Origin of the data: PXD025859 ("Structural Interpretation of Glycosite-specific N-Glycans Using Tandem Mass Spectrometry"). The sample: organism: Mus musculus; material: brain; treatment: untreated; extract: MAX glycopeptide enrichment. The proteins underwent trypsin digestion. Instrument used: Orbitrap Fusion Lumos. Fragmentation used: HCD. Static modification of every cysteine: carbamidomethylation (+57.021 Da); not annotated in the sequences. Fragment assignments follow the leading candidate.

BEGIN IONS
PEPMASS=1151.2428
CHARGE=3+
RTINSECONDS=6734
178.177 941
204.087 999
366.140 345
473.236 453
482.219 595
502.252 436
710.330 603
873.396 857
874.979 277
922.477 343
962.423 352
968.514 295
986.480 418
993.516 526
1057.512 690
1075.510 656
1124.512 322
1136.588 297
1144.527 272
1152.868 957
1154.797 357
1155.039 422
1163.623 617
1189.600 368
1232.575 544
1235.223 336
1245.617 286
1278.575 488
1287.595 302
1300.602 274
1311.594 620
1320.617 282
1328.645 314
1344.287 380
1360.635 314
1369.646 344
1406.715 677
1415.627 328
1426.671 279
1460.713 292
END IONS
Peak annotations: 922.477 y8, 962.423 b9, 993.516 y9, 1075.510 b10, 1163.623 y11, 1245.617 b12, 1360.635 b13
Shortlist:
- EAANADINYIGLDGSIGCLVNGAGLAMATMDIIK (60%)
Observed mass: 3450.707 Da